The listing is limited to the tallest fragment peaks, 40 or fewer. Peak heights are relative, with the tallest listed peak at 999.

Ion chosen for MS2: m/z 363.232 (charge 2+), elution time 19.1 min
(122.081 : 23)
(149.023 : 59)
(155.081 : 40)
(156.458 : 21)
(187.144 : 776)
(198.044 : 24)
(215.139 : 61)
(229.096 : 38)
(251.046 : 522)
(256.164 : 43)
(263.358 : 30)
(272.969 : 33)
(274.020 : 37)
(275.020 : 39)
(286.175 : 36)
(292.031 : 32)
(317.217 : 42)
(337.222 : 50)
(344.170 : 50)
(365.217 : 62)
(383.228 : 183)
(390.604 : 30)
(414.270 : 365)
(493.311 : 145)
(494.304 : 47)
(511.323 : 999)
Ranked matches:
* TLPPGIK (0.90)
Source protein: Serine-threonine kinase receptor-associated protein (SS50377_12896, V6M1I2); Order taken from the database: T1-L2, G5-K7
Marked peaks:
- 155.081: int(PG)
- 187.144: a2
- 215.139: b2
- 256.164: y5++
- 317.217: y3
- 365.217: int(LPPG)
- 414.270: y4
- 511.323: y5

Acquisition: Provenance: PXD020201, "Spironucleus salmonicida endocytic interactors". Species of origin: Spironucleus salmonicida. Conditions of this sample: extract: native anti-HA co-immunoprecipitation eluate. Proteins were cut into peptides with trypsin. Instrument: Orbitrap Fusion Lumos.